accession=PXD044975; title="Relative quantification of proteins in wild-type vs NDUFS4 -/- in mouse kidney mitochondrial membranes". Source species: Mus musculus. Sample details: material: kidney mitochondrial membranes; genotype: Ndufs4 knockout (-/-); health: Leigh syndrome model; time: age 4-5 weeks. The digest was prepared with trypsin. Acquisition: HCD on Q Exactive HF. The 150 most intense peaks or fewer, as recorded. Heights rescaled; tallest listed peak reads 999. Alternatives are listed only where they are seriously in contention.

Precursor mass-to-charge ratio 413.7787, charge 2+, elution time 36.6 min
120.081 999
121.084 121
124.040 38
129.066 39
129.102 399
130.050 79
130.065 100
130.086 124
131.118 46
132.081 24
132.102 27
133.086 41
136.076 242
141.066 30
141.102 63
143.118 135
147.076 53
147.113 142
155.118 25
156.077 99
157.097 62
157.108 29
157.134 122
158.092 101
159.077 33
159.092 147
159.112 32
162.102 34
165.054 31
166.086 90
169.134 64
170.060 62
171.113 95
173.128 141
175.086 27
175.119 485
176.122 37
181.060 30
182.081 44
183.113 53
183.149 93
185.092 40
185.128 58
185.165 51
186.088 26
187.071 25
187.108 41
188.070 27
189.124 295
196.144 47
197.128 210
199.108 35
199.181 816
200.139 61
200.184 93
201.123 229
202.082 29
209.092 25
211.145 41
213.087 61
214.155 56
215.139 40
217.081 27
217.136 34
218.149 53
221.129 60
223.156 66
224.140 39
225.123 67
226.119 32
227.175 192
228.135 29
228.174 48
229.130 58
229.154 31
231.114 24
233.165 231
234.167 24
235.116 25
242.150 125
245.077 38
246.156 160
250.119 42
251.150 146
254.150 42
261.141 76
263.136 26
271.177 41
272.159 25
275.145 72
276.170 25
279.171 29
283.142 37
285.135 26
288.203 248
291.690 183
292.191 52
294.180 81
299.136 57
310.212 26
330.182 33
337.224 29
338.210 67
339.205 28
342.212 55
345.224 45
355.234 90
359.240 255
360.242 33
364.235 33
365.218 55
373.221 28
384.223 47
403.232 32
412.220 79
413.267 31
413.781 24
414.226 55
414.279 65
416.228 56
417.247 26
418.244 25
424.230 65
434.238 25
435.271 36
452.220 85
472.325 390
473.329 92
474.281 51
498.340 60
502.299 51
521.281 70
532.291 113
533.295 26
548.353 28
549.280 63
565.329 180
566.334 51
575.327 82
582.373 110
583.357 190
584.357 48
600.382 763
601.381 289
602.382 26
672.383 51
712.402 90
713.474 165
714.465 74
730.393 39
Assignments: y1 +R 175.12, y2 +A 246.16, y3 +L 359.24, y4 +L 472.33, y5 +Q 600.38, y6 +L 713.47, b2 +LL 227.18, b3 +Q 355.23, y1-H2O 157.11, y1-NH3 158.09, y2-NH3 229.13, y3-NH3 342.21, y5-NH3 583.36, b3-H2O 337.22, b3-NH3 338.21, a2 199.18, parent++ 413.78, y1 isotope 176.12, a2 isotope 200.18, y3 isotope 360.24, y4 isotope 473.33, y5-NH3 isotope 584.36, y5 isotope 601.38, y5 2nd isotope 602.38
Top candidate: LLQLLAR
ID confidence: fairly high
Next best: none close
Modifications: none
Precursor mass error: -0.9 ppm
Cleavages seen: 6 of 6
Neutral mass: 825.543 Da
Stretches of unproven order: none